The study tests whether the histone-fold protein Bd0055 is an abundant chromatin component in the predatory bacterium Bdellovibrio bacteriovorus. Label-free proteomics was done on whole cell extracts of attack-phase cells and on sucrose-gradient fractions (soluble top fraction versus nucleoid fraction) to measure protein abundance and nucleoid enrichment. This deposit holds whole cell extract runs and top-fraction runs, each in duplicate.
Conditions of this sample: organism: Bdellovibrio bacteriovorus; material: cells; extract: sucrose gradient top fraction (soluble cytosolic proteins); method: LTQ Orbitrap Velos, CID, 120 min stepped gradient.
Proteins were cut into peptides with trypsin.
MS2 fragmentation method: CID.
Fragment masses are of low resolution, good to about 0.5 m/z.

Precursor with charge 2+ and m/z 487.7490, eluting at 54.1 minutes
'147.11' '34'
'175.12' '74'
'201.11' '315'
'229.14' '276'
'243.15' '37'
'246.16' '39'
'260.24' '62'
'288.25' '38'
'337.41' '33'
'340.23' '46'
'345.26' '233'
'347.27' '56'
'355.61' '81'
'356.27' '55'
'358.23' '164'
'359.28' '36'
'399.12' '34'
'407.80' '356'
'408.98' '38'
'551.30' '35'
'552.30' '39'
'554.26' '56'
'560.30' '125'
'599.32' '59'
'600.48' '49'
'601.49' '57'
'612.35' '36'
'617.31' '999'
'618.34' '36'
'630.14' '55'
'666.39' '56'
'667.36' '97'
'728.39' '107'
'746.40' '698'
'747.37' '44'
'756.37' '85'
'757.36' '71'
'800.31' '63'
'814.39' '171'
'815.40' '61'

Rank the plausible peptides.
DLEGSQGLR
Match confidence: firm, 99%

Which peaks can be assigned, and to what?
y(1)+ 175.12, a(2)+ 201.11, b(2)+ 229.14, y(2)+ 288.25, b(3)-H2O+ 340.23, y(3)+ 345.26, b(3)+ 358.23, b(3)+ M+1 359.28, y(5)+ 560.30, y(6)-H2O+ 599.32, b(6)-H2O+ 612.35, y(6)+ 617.31, y(6)+ M+1 618.34, b(6)+ 630.14, y(7)-H2O+ 728.39, y(7)+ 746.40, y(7)+ M+1 747.37, b(8)+ 800.31

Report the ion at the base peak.
mz=617.31; ion=y(6)+; description=the last 6 residues (GSQGLR), charge 1+